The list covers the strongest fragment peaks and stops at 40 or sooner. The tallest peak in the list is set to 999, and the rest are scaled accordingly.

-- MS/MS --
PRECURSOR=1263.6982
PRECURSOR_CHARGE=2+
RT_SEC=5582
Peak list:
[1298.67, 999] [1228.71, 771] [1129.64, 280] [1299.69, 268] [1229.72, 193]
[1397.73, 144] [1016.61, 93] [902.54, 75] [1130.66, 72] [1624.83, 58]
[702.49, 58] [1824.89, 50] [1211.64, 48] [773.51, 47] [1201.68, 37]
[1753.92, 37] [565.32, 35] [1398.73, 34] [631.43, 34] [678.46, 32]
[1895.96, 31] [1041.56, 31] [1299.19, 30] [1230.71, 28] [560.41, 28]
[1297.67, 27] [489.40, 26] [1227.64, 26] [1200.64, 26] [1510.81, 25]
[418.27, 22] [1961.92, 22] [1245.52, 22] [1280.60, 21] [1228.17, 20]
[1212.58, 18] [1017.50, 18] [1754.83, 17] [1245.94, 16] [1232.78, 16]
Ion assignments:
y3 +GGK[TMTpro]	565.32
y4 +L	678.46
y7 +SFE	1041.56
y8 +C[Carbamidomethyl]	1201.68
y9 +P	1298.67
y10 +V	1397.73
y11 +L	1510.81
y12 +N	1624.83
y13 +E	1753.92
y14 +A	1824.89
y15 +A	1895.96
b1 +[TMTpro]-I	418.27
b2 +A	489.40
b3 +A	560.41
b4 +A	631.43
b5 +A	702.49
b6 +A	773.51
b7 +E	902.54
b8 +N	1016.61
b9 +L	1129.64
b10 +V	1228.71
b16	1961.92
y9-H2O	1280.60
b10-NH3	1211.64
a10	1200.64
b8 M+1	1017.50
b9 M+1	1130.66
b10-NH3 M+1	1212.58
b10 M+1	1229.72
y10 M+1	1398.73
y13 M+1	1754.83
Top candidate: [TMTpro]-IAAAAAENLVPC[Carbamidomethyl]SFELGGK[TMTpro]
How sure: 99%
PTMs: a TMTpro tag on the N-terminus, carbamidomethylation on C12 and a TMTpro tag on K19
Elemental formula: C100[13C]14H186N24[15N]4O33S
Mass error: +0.4 ppm
Source protein: 5-carboxymethyl-2-hydroxymuconate semialdehyde dehydrogenase (KY5_2590c, A0A291Q7U1)
Position in protein: 255-273
Observed mass: 2525.382 Da

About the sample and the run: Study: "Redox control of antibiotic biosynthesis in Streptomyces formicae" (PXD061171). Species: Streptomyces formicae. Sample conditions: material: whole-cell biomass; medium: SFM agar; time: 5 days growth. Cleavage enzyme: trypsin. The measurements used Orbitrap Eclipse as the mass spectrometer and CID for fragmentation. Fragment tolerance: 0.5 m/z.